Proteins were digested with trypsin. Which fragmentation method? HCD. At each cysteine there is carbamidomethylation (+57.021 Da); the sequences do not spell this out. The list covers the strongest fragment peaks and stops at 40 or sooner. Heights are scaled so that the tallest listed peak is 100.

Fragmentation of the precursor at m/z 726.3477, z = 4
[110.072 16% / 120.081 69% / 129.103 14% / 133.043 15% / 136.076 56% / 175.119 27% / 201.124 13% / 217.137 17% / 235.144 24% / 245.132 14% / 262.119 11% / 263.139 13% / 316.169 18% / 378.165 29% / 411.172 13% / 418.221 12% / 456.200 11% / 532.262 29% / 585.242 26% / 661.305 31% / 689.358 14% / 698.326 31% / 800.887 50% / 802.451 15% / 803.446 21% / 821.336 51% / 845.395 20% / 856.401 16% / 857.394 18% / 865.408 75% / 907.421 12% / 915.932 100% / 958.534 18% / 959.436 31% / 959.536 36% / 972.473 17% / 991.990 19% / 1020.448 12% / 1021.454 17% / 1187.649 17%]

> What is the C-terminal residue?
Arginine, symbol R.

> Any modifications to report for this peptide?
None to report.

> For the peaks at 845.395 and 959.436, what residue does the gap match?
They sit 114.041 apart, and that matches asparagine (N) (residue mass 114.043).

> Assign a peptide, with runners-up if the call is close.
GNFHEIFNLTENERPLAVCENGWR
Confidence: 99%

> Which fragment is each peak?
y1 (175.12), y3 (418.22), y4 (532.26), y5 (661.31), y6 (821.34), y6^2+ (411.17), y13^2+ (800.89), y14^2+ (865.41), y15^2+ (915.93), y16^2+ (972.47), b4 (456.20), b5 (585.24), b6 (698.33), b7 (845.40), b8 (959.44), b17^2+ (991.99), y14-H2O^2+ (856.40), y15-NH3^2+ (907.42), int NF (262.12), Imm-H (110.07), Imm-F (120.08), Imm-C(cam) (133.04)